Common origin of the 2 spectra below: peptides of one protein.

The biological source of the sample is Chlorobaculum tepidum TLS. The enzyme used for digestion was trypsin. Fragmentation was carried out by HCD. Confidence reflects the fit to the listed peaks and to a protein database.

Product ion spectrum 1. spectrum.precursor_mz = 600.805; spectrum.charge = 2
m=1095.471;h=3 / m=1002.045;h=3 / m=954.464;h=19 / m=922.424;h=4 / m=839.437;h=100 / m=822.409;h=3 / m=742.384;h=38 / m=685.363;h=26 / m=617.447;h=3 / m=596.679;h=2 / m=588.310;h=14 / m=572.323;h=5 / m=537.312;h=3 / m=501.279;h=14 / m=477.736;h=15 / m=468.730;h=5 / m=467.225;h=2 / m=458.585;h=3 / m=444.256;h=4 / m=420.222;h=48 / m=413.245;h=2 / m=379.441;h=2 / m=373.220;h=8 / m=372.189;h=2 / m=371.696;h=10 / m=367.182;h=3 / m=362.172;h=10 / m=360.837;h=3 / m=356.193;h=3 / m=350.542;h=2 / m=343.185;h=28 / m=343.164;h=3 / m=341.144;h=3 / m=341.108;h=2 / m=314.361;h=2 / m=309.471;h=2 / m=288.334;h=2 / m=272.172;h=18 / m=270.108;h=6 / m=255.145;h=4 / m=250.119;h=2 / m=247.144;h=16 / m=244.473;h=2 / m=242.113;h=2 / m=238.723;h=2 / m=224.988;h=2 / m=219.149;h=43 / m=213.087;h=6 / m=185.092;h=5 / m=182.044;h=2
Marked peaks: 373.220 [y3] | 444.256 [y4] | 501.279 [y5] | 588.310 [y6] | 685.363 [y7] | 343.185 [y7^2] | 742.384 [y8] | 371.696 [y8^2] | 839.437 [y9] | 420.222 [y9^2] | 954.464 [y10] | 477.736 [y10^2] | 247.144 [b2] | 362.172 [b3] | 356.193 [y3-17] | 822.409 [y9-17] | 468.730 [y10-18^2] | 219.149 [a2] | 185.092 [PS internal] | 213.087 [DP internal] | 242.113 [GPS internal] | 270.108 [DPG internal] | 467.225 [PGPSGA internal]
Proposed sequence: FVDPGPSGAPTR
Certainty: strong, 95%

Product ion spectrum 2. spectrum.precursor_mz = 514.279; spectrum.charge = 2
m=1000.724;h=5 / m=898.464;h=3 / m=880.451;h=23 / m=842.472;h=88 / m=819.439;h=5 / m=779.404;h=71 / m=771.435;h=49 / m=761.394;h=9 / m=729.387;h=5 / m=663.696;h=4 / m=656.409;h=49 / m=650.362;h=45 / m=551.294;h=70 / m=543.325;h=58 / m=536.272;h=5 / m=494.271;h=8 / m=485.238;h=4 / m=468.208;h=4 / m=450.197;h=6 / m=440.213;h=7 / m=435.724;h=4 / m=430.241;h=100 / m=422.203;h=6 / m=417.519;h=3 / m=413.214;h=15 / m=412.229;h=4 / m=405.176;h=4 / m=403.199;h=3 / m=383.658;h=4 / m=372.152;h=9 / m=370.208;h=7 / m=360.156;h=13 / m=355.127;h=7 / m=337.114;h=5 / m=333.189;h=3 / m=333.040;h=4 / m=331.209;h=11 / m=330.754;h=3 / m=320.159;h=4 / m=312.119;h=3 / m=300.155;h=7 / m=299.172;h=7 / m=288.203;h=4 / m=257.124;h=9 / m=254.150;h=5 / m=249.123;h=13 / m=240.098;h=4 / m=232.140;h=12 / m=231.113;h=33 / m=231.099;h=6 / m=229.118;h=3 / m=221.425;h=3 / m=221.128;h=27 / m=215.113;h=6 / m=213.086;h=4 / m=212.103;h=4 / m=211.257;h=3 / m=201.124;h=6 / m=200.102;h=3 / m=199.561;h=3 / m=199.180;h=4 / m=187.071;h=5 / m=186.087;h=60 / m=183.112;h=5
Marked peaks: 232.140 [y2] | 333.189 [y3] | 430.241 [y4] | 543.325 [y5] | 656.409 [y6] | 771.435 [y7] | 842.472 [y8] | 186.087 [b2] | 257.124 [b3] | 372.152 [b4] | 485.238 [b5] | 215.113 [y2-17] | 412.229 [y4-18] | 413.214 [y4-17] | 240.098 [b3-17] | 355.127 [b4-17] | 468.208 [b5-17] | 187.071 [AD internal] | 200.102 [QA internal] | 201.124 [DI-28 internal] | 229.118 [DI internal] | 300.155 [ADI internal]
Proposed sequence: GQADILPTGR
Certainty: very strong, 99%
Likely co-fragmented peptide: FTEVGYVGR, 2+, precursor 514.26. Ions: 249.123 [b2] | 331.209 [y3] | 494.271 [y4] | 551.294 [y5] | 650.362 [y6] | 779.404 [y7] | 880.451 [y8]

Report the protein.
CobN protein, putative (CT0418, Q8KFA9).

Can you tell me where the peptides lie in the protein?
FVDPGPSGAPTR (837-848), GQADILPTGR (849-858).

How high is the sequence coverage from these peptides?
Out of 1259 residues, 22; that is 2%.